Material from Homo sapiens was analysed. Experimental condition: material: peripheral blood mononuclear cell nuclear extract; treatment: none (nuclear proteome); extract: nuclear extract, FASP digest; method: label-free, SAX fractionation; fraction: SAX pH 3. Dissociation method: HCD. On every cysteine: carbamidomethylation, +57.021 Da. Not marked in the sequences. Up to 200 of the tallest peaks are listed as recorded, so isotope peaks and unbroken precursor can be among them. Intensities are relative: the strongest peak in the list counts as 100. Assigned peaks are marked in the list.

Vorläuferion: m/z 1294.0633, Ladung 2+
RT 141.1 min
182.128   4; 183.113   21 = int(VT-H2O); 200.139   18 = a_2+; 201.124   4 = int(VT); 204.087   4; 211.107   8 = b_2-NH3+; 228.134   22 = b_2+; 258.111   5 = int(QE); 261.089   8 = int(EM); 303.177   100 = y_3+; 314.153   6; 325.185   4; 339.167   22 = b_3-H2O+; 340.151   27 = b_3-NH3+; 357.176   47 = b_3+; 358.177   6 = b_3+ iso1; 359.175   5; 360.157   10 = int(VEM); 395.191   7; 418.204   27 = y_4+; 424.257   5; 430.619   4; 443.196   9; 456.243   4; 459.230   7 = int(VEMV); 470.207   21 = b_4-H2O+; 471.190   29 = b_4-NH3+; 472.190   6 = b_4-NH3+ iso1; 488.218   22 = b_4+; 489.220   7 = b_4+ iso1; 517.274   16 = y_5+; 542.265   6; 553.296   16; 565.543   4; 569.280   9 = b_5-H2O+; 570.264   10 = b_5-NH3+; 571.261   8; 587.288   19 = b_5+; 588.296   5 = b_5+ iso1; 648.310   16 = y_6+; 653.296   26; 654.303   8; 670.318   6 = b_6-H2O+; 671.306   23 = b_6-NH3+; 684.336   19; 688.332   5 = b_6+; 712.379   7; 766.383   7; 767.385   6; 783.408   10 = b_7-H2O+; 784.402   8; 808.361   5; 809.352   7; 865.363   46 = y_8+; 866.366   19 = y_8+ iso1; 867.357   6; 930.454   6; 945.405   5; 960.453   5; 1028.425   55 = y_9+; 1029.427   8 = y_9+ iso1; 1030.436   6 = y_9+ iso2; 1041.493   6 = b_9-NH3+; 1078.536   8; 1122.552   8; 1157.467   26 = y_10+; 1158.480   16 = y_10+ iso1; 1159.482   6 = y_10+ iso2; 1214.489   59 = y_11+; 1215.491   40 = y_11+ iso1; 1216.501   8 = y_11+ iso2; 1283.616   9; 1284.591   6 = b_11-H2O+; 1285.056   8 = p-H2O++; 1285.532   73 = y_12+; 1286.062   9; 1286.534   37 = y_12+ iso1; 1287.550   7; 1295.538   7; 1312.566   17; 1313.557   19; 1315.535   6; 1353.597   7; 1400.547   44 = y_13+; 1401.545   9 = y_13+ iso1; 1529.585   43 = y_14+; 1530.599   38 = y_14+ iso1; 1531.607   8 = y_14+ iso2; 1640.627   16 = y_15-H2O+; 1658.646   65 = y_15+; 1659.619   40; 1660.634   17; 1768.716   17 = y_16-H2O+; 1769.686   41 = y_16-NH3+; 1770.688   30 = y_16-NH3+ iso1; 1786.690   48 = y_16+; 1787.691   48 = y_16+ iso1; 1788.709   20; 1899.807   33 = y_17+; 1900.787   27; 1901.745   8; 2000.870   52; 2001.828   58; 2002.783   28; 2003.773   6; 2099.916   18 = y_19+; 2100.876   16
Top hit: QVEMVTLQEEDAGEYGCMVDGAR [confident, 99%]
Modifications: only the fixed ones; Error: +3.2 ppm; Explained intensity: 71%; Backbone bonds with an ion: 18 of 22; Protein's organism: Homo sapiens; Measured neutral mass: 2586.112 Da; Stretches of unproven order: Q1-V2, G16-C17, G21-R23